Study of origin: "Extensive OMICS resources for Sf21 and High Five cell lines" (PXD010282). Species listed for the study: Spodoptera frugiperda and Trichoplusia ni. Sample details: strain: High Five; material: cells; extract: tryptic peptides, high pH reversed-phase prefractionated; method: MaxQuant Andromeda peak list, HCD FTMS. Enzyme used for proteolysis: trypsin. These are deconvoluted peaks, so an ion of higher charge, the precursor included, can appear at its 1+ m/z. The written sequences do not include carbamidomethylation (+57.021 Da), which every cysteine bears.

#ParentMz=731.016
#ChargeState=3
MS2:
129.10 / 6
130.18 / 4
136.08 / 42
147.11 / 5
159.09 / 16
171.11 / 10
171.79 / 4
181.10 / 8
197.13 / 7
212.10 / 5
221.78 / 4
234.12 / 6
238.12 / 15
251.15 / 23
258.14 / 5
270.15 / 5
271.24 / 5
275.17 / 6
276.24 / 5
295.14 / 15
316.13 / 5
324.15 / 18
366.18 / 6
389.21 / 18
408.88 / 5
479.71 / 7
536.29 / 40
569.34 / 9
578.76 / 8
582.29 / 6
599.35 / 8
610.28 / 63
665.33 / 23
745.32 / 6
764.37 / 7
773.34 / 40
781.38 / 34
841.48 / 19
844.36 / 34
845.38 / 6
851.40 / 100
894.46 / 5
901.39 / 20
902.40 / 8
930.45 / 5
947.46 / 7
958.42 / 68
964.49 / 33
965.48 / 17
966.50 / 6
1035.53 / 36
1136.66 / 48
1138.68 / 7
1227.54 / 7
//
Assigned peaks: 129.10: y1-H2O, 136.08: Y immonium, 147.11: y1, 159.09: W immonium, 212.10: GGP internal, 258.14: y2-NH3, 275.17: y2, 324.15: b2, 389.21: y3, 479.71: b9^2, 536.29: y4, 578.76: b11^2, 610.28: b5, 665.33: y5, 773.34: b6, 844.36: b7, 851.40: y6, 901.39: b8, 947.46: y7-NH3, 958.42: b9, 964.49: y7, 1035.53: y8, 1227.54: b12
Candidate peptides:
#1 HWTNAYAGGPTAIWEFNQK | 0.99
Formula: C102H139N27O28 | Theoretical neutral mass: 2190.0283 Da | Share of listed intensity explained: 65% | Bonds covered: 14 of 18 | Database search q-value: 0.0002 | Source protein: E2 ubiquitin-conjugating enzyme (LOC113503097, A0A7E5WIZ3) | Protein positions: 147-165 | Precursor neutral mass: 2190.026 Da